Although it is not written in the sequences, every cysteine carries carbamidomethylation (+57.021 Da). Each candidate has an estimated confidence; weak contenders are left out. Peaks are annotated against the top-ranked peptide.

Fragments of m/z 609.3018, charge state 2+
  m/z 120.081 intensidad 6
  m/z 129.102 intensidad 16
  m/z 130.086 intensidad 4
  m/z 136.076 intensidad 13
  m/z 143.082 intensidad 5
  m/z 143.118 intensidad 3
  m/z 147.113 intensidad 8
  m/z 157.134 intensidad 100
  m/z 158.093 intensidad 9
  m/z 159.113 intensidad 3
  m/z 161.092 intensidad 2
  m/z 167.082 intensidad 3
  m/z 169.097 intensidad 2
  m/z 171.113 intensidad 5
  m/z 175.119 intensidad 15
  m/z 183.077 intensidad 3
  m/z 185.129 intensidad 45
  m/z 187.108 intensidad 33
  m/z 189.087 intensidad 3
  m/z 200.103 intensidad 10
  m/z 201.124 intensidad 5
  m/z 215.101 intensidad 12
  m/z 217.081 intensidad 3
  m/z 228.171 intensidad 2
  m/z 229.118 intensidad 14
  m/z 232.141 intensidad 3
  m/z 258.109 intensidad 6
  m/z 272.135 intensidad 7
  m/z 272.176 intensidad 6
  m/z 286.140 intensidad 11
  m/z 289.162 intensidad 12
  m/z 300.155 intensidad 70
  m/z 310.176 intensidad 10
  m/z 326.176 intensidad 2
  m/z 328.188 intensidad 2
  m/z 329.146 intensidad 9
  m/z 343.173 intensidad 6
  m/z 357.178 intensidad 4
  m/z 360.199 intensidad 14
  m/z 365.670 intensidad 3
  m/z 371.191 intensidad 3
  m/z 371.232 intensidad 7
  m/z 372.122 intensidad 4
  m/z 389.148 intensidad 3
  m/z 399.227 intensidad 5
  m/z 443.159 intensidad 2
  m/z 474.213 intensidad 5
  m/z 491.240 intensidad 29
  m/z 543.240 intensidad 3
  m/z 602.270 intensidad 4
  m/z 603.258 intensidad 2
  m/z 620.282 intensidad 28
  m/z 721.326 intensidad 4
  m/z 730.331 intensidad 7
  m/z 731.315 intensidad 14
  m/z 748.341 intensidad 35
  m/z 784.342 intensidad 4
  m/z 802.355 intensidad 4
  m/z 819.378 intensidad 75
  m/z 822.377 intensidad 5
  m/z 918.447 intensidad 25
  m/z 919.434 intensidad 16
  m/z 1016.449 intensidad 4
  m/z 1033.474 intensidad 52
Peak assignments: y1 +R (175.119), y2 +G (232.141), y3 +G (289.162), y4 +A (360.199), y5 +M (491.240), y6 +E (620.282), y7 +Q (748.341), y8 +A (819.378), y9 +V (918.447), y10 +D (1033.474), b2 +AI (185.129), b3 +D (300.155), b4 +V (399.227), y1-17 (158.093), y3-17 (272.135), y4-17 (343.173), y5-17 (474.213), y6-18 (602.270), y6-17 (603.258), y7-18 (730.331), y7-17 (731.315), y7-18(2+) (365.670), y8-17 (802.355), y10-17 (1016.449), a2 (157.134), a4 (371.232), internal-VA-28 (143.118), internal-VA (171.113), internal-DV-28 (187.108), internal-AQ (200.103), internal-ID-28 (201.124), internal-DV (215.101), internal-ID (229.118), internal-QE (258.109), internal-DVA (286.140), internal-IDV (328.188), internal-AQE (329.146), internal-QEM (389.148)
First choice: AIDVAQEMAGGR
P(correct): 99%
Formula: C49H84N16O18S
Monoisotopic mass: 1216.5870 Da
Intensity explained: 83%
Cleavages seen: 10 of 11
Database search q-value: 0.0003
Species: Treponema denticola
Neutral mass: 1216.589 Da
Order not fixed by the main ion series: A1-I2

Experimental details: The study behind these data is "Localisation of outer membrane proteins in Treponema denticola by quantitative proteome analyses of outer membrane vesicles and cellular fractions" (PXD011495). The sample was obtained from Treponema denticola ATCC 35405. Sample details: strain: ATCC 35405. The enzyme used for digestion was trypsin. Instrument = Q Exactive; fragmentation = HCD.